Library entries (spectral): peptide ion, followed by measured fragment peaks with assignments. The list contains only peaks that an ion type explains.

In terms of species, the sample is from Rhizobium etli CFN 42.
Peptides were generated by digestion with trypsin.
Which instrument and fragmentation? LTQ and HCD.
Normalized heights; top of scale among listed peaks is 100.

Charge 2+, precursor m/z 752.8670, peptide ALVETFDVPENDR
157.134;29 <a2>
175.119;55 <y1>
185.129;40 <b2>
284.198;18 <b3>
630.286;100 <y5>
729.356;46 <y6>
844.381;45 <y7>
991.449;47 <y8>
1092.498;56 <y9>
1221.540;41 <y10>
Match confidence: 99%

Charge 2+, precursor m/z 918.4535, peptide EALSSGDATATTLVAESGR
143.118;13 <int. VA-CO>
171.113;8 <int. VA>
173.092;14 <a2>
175.119;27 <y1>
183.077;14 <b2-H2O>
201.087;48 <b2>
201.124;10 <int. LS>
232.141;9 <y2>
296.161;16 <b3-H2O>
314.171;19 <b3>
319.173;27 <y3>
347.120;18 <int. SSGD>
383.193;15 <b4-H2O>
448.216;22 <y4>
519.253;60 <y5>
618.323;37 <y6>
731.405;24 <y7>
832.453;32 <y8>
933.501;70 <y9>
1004.539;87 <y10>
1105.587;100 <y11>
1158.613;7 <y12-H2O>
1176.623;65 <y12>
1291.653;36 <y13>
1348.674;75 <y14>
1435.704;72 <y15>
1504.722;7 <y16-H2O>
1522.741;61 <y16>
Match confidence: 99%